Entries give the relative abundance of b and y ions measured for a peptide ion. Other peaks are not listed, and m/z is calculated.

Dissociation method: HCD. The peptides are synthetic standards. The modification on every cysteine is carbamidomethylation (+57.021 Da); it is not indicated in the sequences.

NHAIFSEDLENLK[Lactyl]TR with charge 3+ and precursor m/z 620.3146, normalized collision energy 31
175.119;712 y1
238.645;28 y3++
252.109;611 b2
276.167;810 y2
295.187;109 y4++
323.146;798 b3
400.190;10 b7++
436.230;762 b4
457.704;106 b8++
476.283;726 y3
514.246;37 b9++
578.767;45 b10++
583.299;385 b5
589.367;384 y4
670.331;148 b6
692.331;33 b12++
703.410;1000 y5
768.899;69 y12++
804.417;51 y13++
832.452;863 y6
872.947;94 y14++
914.400;633 b8
945.536;132 y7
1060.563;13 y8
1156.527;86 b10
1383.654;26 b12
1536.790;52 y12

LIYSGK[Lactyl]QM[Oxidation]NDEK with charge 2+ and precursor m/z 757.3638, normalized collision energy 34
147.113;147 y1
227.175;1000 b2
276.155;246 y2
390.239;90 b3
391.182;105 y3
477.271;29 b4
490.721;56 y7++
505.225;274 y4
519.232;45 y8++
562.748;90 y9++
644.280;203 y10++
652.261;339 y5
780.319;390 y6
980.435;182 y7
1037.457;659 y8
1124.489;977 y9
1287.552;844 y10
1400.636;22 y11

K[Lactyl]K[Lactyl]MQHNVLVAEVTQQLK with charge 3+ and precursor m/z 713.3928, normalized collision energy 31
147.113;249 y1
201.123;116 b2++
260.197;10 y2
388.255;22 y3
399.202;63 b5++
401.239;57 b2
456.224;992 b6++
505.758;1000 b7++
516.314;40 y4
532.280;38 b3
562.300;367 b8++
614.369;12 y11++
617.362;213 y5
660.339;48 b4
716.430;151 y6
761.408;23 b12++
797.397;63 b5
803.949;49 y14++
845.473;169 y7
869.469;34 y15++
875.961;66 b14++
911.440;140 b6
916.510;483 y8
969.527;17 y16++
996.533;49 b16++
1010.509;146 b7
1015.578;377 y9
1123.593;70 b8

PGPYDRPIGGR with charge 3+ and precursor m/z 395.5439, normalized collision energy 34
155.081;215 b2
175.119;419 y1
232.140;19 y2
250.153;26 y5++
252.134;21 b3
289.162;74 y3
328.204;454 y6++
385.717;74 y7++
402.246;88 y4
467.249;324 y8++
499.299;372 y5
515.775;419 y9++
544.286;1000 y10++

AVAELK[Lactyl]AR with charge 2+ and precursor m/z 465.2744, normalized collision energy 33
171.113;287 b2
175.119;98 y1
242.150;64 b3
246.156;66 y2
280.182;26 y4++
371.193;14 b4
380.222;5 y6++
446.272;149 y3
559.356;345 y4
688.399;275 y5
759.436;1000 y6
858.504;12 y7

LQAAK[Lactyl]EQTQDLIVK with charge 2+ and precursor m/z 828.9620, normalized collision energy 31
147.113;309 y1
242.150;1000 b2
246.181;300 y2
313.187;545 b3
359.265;135 y3
384.224;120 b4
421.224;18 b7++
472.349;130 y4
537.295;5 y9++
584.340;79 b5
587.376;101 y5
593.291;58 b10++
637.354;111 y10++
706.375;10 b12++
715.435;73 y6
772.420;93 y13++
816.483;134 y7
841.441;20 b7
942.489;26 b8
944.541;207 y8
1070.548;3 b9
1073.584;375 y9
1185.575;93 b10
1273.700;153 y10
1298.659;5 b11
1344.737;212 y11
1411.743;4 b12
1415.774;325 y12

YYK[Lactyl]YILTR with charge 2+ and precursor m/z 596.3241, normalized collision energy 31
175.119;809 y1
276.167;206 y2
327.134;59 b2
345.660;826 b4++
389.251;268 y3
402.202;910 b5++
433.261;128 y6++
458.744;91 b6++
502.335;283 y4
509.268;135 b7++
514.792;143 y7++
527.250;624 b3
665.398;1000 y5
865.514;986 y6
916.482;290 b6
1017.529;73 b7
1028.578;177 y7

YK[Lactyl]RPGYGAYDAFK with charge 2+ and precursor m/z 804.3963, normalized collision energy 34
147.113;456 y1
294.181;318 y2
364.187;82 b2
365.218;197 y3
447.727;23 b7++
480.245;85 y4
483.246;104 b8++
520.288;233 b3
622.291;256 b10++
643.309;61 y5
657.809;93 b11++
837.425;75 b6
894.447;63 b7
965.484;175 b8
1088.505;202 y10
1128.547;84 b9
1243.574;1000 b10
1314.611;364 b11
1461.680;159 b12